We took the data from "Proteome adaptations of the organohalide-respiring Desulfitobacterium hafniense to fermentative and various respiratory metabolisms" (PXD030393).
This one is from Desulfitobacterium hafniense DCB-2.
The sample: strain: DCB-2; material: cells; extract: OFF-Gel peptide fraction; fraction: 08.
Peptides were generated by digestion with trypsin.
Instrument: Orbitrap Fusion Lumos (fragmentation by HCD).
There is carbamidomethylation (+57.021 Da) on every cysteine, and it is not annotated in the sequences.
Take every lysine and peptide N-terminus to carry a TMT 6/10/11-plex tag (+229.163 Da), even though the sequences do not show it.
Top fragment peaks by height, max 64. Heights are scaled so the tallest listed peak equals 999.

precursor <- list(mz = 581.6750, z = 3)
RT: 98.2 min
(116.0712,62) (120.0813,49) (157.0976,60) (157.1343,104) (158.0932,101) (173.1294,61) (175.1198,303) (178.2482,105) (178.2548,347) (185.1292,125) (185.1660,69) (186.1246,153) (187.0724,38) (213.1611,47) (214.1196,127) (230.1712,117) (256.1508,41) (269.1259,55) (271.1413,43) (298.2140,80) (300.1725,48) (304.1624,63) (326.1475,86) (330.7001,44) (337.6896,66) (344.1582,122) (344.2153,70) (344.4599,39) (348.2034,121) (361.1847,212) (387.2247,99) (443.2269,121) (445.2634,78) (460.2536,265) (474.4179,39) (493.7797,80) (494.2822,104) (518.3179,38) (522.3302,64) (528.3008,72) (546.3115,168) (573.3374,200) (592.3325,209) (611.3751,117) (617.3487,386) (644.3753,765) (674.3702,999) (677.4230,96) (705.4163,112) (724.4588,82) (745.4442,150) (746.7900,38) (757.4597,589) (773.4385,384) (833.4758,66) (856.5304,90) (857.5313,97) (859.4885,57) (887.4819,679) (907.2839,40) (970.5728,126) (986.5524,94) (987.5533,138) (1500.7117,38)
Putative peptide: NTTAGVNVIALVGER (firm)
Modifications: only the fixed ones
Monoisotopic mass: 1741.9889 Da
Error: +8.2 ppm
Intensity explained: 75%
Cleavages seen: 14 of 14
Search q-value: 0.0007
Measured neutral mass: 1742.003 Da
Order not shown by the fragments: none
Peaks accounted for: 157.0976 = internal GV, 157.1343 = internal IA-CO, 158.0932 = y1-NH3, 175.1198 = y1, 185.1292 = internal IA, 185.1660 = internal VI-CO, 186.1246 = internal VN-CO, 187.0724 = internal GE, 213.1611 = internal VI, 214.1196 = internal VN, 230.1712 = tag ion, 271.1413 = internal GVN, 298.2140 = internal IAL, 304.1624 = y2, 344.1582 = y3-NH3, 344.2153 = b1, 361.1847 = y3, 443.2269 = y4-NH3, 445.2634 = b2, 460.2536 = y4, 518.3179 = a3, 528.3008 = b3-H2O, 546.3115 = b3, 573.3374 = y5, 617.3487 = b4, 644.3753 = y6, 674.3702 = b5, 745.4442 = a6, 757.4597 = y7, 773.4385 = b6, 856.5304 = y8, 857.5313 = y8 isotope, 859.4885 = a7, 887.4819 = b7, 970.5728 = y9, 986.5524 = b8